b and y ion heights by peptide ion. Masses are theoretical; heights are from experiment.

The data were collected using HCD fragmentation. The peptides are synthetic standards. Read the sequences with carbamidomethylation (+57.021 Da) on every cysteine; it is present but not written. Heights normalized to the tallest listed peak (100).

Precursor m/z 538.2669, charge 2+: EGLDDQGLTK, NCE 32
[
1) 147.113|20 <y1>
2) 187.071|16 <b2>
3) 248.160|44 <y2>
4) 300.155|1 <b3>
5) 361.245|8 <y3>
6) 418.266|37 <y4>
7) 445.235|6 <y8²⁺>
8) 530.209|1 <b5>
9) 546.325|28 <y5>
10) 661.352|49 <y6>
11) 776.378|100 <y7>
12) 889.463|14 <y8>
13) 946.484|12 <y9>
]

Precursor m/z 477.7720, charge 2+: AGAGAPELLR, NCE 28
[
1) 129.066|9 <b2>
2) 175.119|3 <y1>
3) 200.103|8 <b3>
4) 257.124|18 <b4>
5) 288.203|1 <y2>
6) 314.195|26 <y5²⁺>
7) 328.162|18 <b5>
8) 349.713|3 <y6²⁺>
9) 401.287|3 <y3>
10) 413.743|2 <y8²⁺>
11) 530.330|2 <y4>
12) 627.382|100 <y5>
13) 698.420|8 <y6>
14) 755.441|23 <y7>
15) 826.478|4 <y8>
16) 883.500|2 <y9>
]

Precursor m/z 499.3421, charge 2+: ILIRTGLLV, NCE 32
[
1) 118.086|18 <y1>
2) 227.175|14 <b2>
3) 231.170|16 <y2>
4) 327.719|2 <b6²⁺>
5) 496.361|3 <b4>
6) 654.430|26 <b6>
7) 658.425|8 <y6>
8) 767.514|100 <b7>
9) 771.509|65 <y7>
10) 880.598|36 <b8>
11) 884.593|23 <y8>
]

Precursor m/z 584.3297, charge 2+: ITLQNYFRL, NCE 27
[
1) 215.139|93 <b2>
2) 288.203|24 <y2>
3) 420.722|11 <y6²⁺>
4) 435.271|36 <y3>
5) 456.282|7 <b4>
6) 477.264|65 <y7²⁺>
7) 518.782|19 <b8²⁺>
8) 527.788|15 <y8²⁺>
9) 598.335|34 <y4>
10) 712.378|100 <y5>
11) 840.436|91 <y6>
12) 953.520|87 <y7>
13) 1054.568|58 <y8>
]

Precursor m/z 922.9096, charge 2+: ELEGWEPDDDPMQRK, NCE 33
[
1) 147.113|1 <y1>
2) 243.134|14 <b2>
3) 303.214|4 <y2>
4) 372.177|6 <b3>
5) 429.198|6 <b4>
6) 431.272|2 <y3>
7) 551.253|18 <y9²⁺>
8) 615.277|7 <b5>
9) 615.775|1 <y10²⁺>
10) 659.366|100 <y5>
11) 737.325|6 <y12²⁺>
12) 744.320|9 <b6>
13) 774.393|17 <y6>
14) 801.846|4 <y13²⁺>
15) 889.420|11 <y7>
16) 1004.447|4 <y8>
17) 1101.499|83 <y9>
18) 1230.542|17 <y10>
19) 1416.621|2 <y11>
20) 1473.643|6 <y12>
]

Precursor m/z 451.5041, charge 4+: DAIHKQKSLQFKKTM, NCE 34
[
1) 150.058|31 <y1>
2) 187.071|23 <b2>
3) 251.106|16 <y2>
4) 254.152|4 <y4²⁺>
5) 327.686|3 <y5²⁺>
6) 328.185|2 <y8³⁺>
7) 370.883|3 <y9³⁺>
8) 379.201|13 <y3>
9) 391.715|2 <y6²⁺>
10) 411.235|6 <b7²⁺>
11) 448.257|3 <y7²⁺>
12) 456.267|7 <y11³⁺>
13) 491.773|8 <y8²⁺>
14) 501.954|100 <y12³⁺>
15) 507.296|12 <y4>
16) 511.293|5 <b9²⁺>
17) 518.303|9 <b13³⁺>
18) 539.648|48 <y13³⁺>
19) 551.986|9 <b14³⁺>
20) 555.821|10 <y9²⁺>
21) 563.327|27 <y14³⁺>
22) 565.309|6 <b5>
23) 575.322|5 <b10²⁺>
24) 619.850|8 <y10²⁺>
25) 654.364|12 <y5>
26) 683.897|28 <y11²⁺>
27) 712.904|3 <b12²⁺>
28) 752.427|6 <y12²⁺>
29) 782.423|4 <y6>
]

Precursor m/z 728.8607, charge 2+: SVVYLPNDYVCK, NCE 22
[
1) 147.113|2 <y1>
2) 187.108|24 <b2>
3) 286.176|33 <b3>
4) 307.143|4 <y2>
5) 406.212|2 <y3>
6) 448.203|6 <y7²⁺>
7) 449.239|28 <b4>
8) 504.745|6 <y8²⁺>
9) 562.324|19 <b5>
10) 569.275|2 <y4>
11) 586.276|4 <y9²⁺>
12) 635.810|16 <y10²⁺>
13) 798.345|2 <y6>
14) 895.398|100 <y7>
15) 1008.482|21 <y8>
16) 1171.545|25 <y9>
17) 1270.614|7 <y10>
]

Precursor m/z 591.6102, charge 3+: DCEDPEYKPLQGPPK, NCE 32
[
1) 147.113|5 <y1>
2) 171.113|1 <y3²⁺>
3) 199.624|1 <y4²⁺>
4) 244.166|8 <y2>
5) 276.065|28 <b2>
6) 341.218|12 <y3>
7) 368.721|5 <y7²⁺>
8) 398.240|13 <y4>
9) 405.107|8 <b3>
10) 432.769|4 <y8²⁺>
11) 514.300|7 <y9²⁺>
12) 520.134|5 <b4>
13) 526.298|5 <y5>
14) 578.822|4 <y10²⁺>
15) 627.348|100 <y11²⁺>
16) 639.382|3 <y6>
17) 684.862|21 <y12²⁺>
18) 736.435|66 <y7>
19) 749.383|21 <y13²⁺>
20) 765.332|3 <b13²⁺>
21) 829.398|3 <y14²⁺>
22) 864.530|13 <y8>
23) 909.293|1 <b7>
24) 1027.594|12 <y9>
25) 1156.636|3 <y10>
26) 1253.689|2 <y11>
]

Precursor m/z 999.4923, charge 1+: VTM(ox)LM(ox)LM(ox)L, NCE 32
[
1) 279.137|56 <y2>
2) 348.159|91 <b3>
3) 392.221|45 <y3>
4) 461.243|65 <b4>
5) 539.257|55 <y4>
6) 608.278|100 <b5>
7) 721.362|48 <b6>
]

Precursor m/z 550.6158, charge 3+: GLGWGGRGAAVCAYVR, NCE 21
[
1) 171.113|12 <b2>
2) 228.134|5 <b3>
3) 334.663|7 <y5²⁺>
4) 384.197|4 <y6²⁺>
5) 406.712|2 <b9²⁺>
6) 414.214|5 <b4>
7) 437.251|4 <y3>
8) 442.230|3 <b10²⁺>
9) 491.764|4 <b11²⁺>
10) 508.288|7 <y4>
11) 571.780|2 <b12²⁺>
12) 590.306|5 <y11²⁺>
13) 618.817|54 <y12²⁺>
14) 668.318|19 <y5>
15) 711.857|20 <y13²⁺>
16) 740.367|100 <y14²⁺>
17) 741.379|28 <b8>
18) 767.387|3 <y6>
19) 812.416|2 <b9>
20) 838.424|2 <y7>
21) 883.453|6 <b10>
22) 982.522|3 <b11>
]

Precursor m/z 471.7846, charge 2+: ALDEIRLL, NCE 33
[
1) 132.102|1 <y1>
2) 185.128|14 <b2>
3) 300.155|4 <b3>
4) 401.287|8 <y3>
5) 514.371|26 <y4>
6) 643.414|24 <y5>
7) 698.383|2 <b6>
8) 758.441|100 <y6>
9) 871.525|4 <y7>
]

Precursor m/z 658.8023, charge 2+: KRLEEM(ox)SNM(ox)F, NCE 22
[
1) 285.203|3 <b2>
2) 313.122|18 <y2>
3) 427.165|5 <y3>
4) 502.745|9 <b8²⁺>
5) 514.197|6 <y4>
6) 527.330|8 <b4>
7) 576.263|100 <b9²⁺>
8) 656.373|9 <b5>
9) 661.232|6 <y5>
10) 790.275|3 <y6>
11) 803.408|10 <b6>
12) 890.440|7 <b7>
13) 1004.483|19 <b8>
14) 1032.401|4 <y8>
15) 1188.502|6 <y9>
]

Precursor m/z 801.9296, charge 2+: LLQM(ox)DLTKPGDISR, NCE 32
[
1) 175.119|6 <y1>
2) 227.175|9 <b2>
3) 262.151|5 <y2>
4) 355.234|11 <b3>
5) 375.235|27 <y3>
6) 490.262|2 <y4>
7) 493.785|2 <y9²⁺>
8) 502.269|4 <b4>
9) 547.283|4 <y5>
10) 551.299|2 <y10²⁺>
11) 617.296|8 <b5>
12) 624.816|9 <y11²⁺>
13) 644.336|100 <y6>
14) 688.846|17 <y12²⁺>
15) 730.380|3 <b6>
16) 745.388|11 <y13²⁺>
17) 772.431|27 <y7>
18) 831.428|2 <b7>
19) 873.479|38 <y8>
20) 959.523|1 <b8>
21) 986.563|20 <y9>
22) 1101.590|18 <y10>
23) 1228.624|3 <b11>
24) 1248.625|8 <y11>
25) 1376.684|3 <y12>
]